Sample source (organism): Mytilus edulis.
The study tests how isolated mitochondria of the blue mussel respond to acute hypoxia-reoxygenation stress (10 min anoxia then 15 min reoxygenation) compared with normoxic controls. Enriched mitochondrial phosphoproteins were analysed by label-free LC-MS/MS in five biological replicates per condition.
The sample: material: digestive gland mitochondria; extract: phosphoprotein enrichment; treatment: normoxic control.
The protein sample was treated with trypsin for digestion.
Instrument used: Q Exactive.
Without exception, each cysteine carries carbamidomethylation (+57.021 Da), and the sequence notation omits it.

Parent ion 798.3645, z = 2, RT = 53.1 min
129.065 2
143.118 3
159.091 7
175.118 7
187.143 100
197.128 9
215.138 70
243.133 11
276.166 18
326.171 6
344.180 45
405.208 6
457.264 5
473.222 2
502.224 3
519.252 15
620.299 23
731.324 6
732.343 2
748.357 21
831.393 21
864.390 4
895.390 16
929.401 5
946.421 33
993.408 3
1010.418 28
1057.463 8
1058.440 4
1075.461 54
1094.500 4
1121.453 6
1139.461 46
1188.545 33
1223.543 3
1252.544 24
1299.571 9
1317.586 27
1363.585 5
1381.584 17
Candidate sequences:
1. TLEIEDM(ox)QTNETR	99%
Calculated monoisotopic mass: 1594.7145 Da
Error: -0.0 ppm
Explained intensity: 92%
From protein: protein-tyrosine-phosphatase (MEDL_45482, A0A8S3TGL1)
Protein's organism: Mytilus edulis
Measured neutral mass: 1594.714 Da
Order taken from the database: T1-L2
Ions assigned: 175.118 [y1+], 187.143 [a2+], 197.128 [b2-H2O+], 215.138 [b2+], 243.133 [int. LE], 276.166 [y2+], 326.171 [b3-H2O+], 344.180 [b3+], 405.208 [y3+], 457.264 [b4+], 502.224 [y4-NH3+], 519.252 [y4+], 620.299 [y5+], 731.324 [y6-NH3+], 748.357 [y6+], 831.393 [y7-CH4SO+], 895.390 [y7+], 946.421 [y8-CH4SO+], 1010.418 [y8+], 1075.461 [y9-CH4SO+], 1121.453 [y9-H2O+], 1139.461 [y9+], 1188.545 [y10-CH4SO+], 1252.544 [y10+], 1317.586 [y11-CH4SO+], 1363.585 [y11-H2O+], 1381.584 [y11+]